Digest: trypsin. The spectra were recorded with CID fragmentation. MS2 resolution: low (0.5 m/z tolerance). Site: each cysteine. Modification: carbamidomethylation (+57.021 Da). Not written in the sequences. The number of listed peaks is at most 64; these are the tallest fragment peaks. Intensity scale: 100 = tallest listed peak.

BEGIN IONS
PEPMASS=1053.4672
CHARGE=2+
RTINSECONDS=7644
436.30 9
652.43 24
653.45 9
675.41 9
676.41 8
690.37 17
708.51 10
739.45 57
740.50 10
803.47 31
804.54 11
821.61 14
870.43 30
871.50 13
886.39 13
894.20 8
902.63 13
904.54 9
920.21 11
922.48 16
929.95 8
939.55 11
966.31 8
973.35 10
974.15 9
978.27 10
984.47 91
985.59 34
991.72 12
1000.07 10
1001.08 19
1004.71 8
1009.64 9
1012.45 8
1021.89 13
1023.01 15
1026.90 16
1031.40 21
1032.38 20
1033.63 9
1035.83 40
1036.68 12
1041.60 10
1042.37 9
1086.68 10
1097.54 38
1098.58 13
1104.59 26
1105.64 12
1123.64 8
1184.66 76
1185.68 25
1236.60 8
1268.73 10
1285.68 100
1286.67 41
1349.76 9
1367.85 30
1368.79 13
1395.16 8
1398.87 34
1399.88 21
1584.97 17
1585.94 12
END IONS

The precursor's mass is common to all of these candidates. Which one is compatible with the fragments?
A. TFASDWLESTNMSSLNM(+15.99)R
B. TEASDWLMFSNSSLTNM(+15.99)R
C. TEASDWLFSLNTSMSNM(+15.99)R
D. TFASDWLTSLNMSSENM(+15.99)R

D

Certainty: 99%
Marked peaks:
y3 436.30
y5 652.43
y5 iso1 653.45
b6-H2O 690.37
b6 708.51
y6 739.45
y6 iso1 740.50
b7-H2O 803.47
b7-H2O iso1 804.54
b7 821.61
y7 870.43
y7 iso1 871.50
y15++ 894.20
b8-H2O 904.54
b8 922.48
y8 984.47
y8 iso1 985.59
b9-H2O 991.72
b9 1009.64
y9 1097.54
y9 iso1 1098.58
b10-H2O 1104.59
b10-H2O iso1 1105.64
y10 1184.66
y10 iso1 1185.68
b11 1236.60
y11-NH3 1268.73
y11 1285.68
y11 iso1 1286.67
b12-H2O 1349.76
b12 1367.85
b12 iso1 1368.79
y12 1398.87
y12 iso1 1399.88
y13 1584.97
y13 iso1 1585.94